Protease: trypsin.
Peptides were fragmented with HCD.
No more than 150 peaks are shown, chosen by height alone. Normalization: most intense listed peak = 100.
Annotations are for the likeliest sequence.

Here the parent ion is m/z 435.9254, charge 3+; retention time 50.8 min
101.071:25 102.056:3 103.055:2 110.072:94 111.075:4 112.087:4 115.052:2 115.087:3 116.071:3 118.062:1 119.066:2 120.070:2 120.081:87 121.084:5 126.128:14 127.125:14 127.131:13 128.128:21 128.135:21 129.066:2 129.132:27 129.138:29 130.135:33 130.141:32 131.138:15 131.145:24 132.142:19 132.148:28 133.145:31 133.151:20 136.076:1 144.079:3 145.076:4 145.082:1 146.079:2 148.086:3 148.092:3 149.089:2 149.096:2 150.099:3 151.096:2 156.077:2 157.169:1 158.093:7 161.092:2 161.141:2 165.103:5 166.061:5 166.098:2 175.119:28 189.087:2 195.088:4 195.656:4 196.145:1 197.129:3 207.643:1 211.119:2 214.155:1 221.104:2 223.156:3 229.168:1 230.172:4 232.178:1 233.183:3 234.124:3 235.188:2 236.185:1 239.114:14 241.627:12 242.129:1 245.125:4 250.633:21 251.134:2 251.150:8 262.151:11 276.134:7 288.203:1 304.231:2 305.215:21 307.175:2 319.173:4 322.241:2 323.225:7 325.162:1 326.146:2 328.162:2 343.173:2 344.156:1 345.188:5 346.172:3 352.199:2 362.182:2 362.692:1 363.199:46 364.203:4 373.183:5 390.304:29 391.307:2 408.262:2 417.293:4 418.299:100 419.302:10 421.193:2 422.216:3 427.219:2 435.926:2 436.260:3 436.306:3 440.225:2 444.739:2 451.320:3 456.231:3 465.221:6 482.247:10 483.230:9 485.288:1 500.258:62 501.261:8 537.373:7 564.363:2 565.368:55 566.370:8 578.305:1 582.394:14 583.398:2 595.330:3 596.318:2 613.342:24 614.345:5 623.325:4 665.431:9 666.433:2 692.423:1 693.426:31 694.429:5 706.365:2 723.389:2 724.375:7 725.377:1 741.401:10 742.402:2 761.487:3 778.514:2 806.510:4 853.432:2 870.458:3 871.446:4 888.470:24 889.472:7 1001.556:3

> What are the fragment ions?
m/z 418.299: b1+
m/z 110.072: imm H
m/z 120.081: imm F
m/z 500.258: y4+
m/z 565.368: b2+
m/z 363.199: y3+
m/z 130.135: reporter ion
m/z 130.141: reporter ion
m/z 133.145: reporter ion
m/z 693.426: b3+
m/z 390.304: a1+
m/z 129.138: reporter ion
m/z 175.119: y1+
m/z 132.148: reporter ion
m/z 129.132: reporter ion
m/z 101.071: imm Q
m/z 131.145: reporter ion
m/z 613.342: y5+
m/z 888.470: y7+
m/z 305.215: tag ion
m/z 128.128: reporter ion
m/z 250.633: y4++
m/z 128.135: reporter ion
m/z 133.151: reporter ion
m/z 132.142: reporter ion
m/z 131.138: reporter ion
m/z 239.114: int. HT
m/z 126.128: reporter ion
m/z 127.125: reporter ion
m/z 127.131: reporter ion
m/z 241.627: y4-H2O++
m/z 262.151: y2+
m/z 741.401: y6+
m/z 482.247: y4-H2O+
m/z 419.302: b1+ M+1
m/z 665.431: a3+
m/z 483.230: y4-NH3+
m/z 501.261: y4+ M+1
m/z 251.150: int. IH
m/z 566.370: b2+ M+1
m/z 537.373: a2+
m/z 724.375: y6-NH3+
m/z 158.093: y1-NH3+
m/z 889.472: y7+ M+1
m/z 276.134: int. FQ
m/z 694.429: b3+ M+1
m/z 614.345: y5+ M+1
m/z 121.084: imm F M+1
m/z 345.188: y3-H2O+
m/z 112.087: imm R-NH3
m/z 364.203: y3+ M+1
m/z 245.125: y2-NH3+
m/z 806.510: b4+
m/z 111.075: imm H M+1
m/z 871.446: y7-NH3+
m/z 595.330: y5-H2O+
m/z 346.172: y3-NH3+
m/z 223.156: int. IH-CO
m/z 870.458: y7-H2O+
m/z 778.514: a4+
m/z 391.307: a1+ M+1
m/z 221.104: int. HT-H2O
m/z 189.087: int. TS
m/z 326.146: int. HTS
m/z 723.389: y6-H2O+
m/z 742.402: y6+ M+1
m/z 251.134: y4++ M+1
m/z 352.199: int. IHT
m/z 161.092: int. TS-CO
m/z 666.433: a3+ M+1
m/z 307.175: y5++
m/z 596.318: y5-NH3+
m/z 211.119: int. HT-CO
m/z 444.739: y7++
m/z 435.926: parent+++
m/z 362.692: y6-NH3++
m/z 725.377: y6-NH3+ M+1
m/z 242.129: y4-H2O++ M+1

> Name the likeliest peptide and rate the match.
[+304.2071]-IFQIHTSR (firm)

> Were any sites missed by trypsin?
None present.

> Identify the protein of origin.
26S proteasome regulatory subunit 4 (PSMC1, P62191, Homo sapiens), residues 364 to 371.